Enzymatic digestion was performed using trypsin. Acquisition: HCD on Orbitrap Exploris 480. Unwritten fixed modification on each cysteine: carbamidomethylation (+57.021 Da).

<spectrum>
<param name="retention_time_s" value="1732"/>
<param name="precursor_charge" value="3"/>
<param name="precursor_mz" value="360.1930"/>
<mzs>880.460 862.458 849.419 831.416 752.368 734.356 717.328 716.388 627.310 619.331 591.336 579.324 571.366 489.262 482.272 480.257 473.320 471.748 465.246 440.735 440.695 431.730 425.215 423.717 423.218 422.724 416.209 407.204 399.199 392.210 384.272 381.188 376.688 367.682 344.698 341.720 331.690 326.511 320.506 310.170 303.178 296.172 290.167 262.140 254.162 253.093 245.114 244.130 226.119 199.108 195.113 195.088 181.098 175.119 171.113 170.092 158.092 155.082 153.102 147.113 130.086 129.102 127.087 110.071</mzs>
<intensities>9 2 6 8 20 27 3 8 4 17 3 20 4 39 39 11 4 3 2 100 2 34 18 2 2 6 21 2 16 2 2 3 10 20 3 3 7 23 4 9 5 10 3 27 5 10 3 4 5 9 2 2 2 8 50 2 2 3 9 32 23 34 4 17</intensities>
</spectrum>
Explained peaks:
mz,ion
110.07,Imm-H
129.10,y1-18
130.09,y1-17
147.11,y1
171.11,a2
181.10,b2-18
195.11,internal PP
199.11,b2
244.13,y2-18
245.11,y2-17
253.09,internal DH
254.16,internal PR
262.14,y2
326.51,y8(3+)
381.19,y3-18
392.21,y6(2+)
399.20,y3
431.73,y7-18(2+)
440.74,y7(2+)
480.26,y8-18(2+)
482.27,internal PRID
489.26,y8(2+)
579.32,internal PPRID
619.33,internal PRIDH
627.31,y5
716.39,internal PPRIDH
734.36,internal PRIDHD
862.46,y7-18
880.46,y7
Interpretation: TPPRIDHDK
Assignment confidence: 99%
Theoretical neutral mass: 1077.5567 Da; Error: +0.4 ppm; Share of listed intensity explained: 72%; Bonds covered: 7 of 8; Observed mass: 1077.557 Da; Stretches of unproven order: I5-D6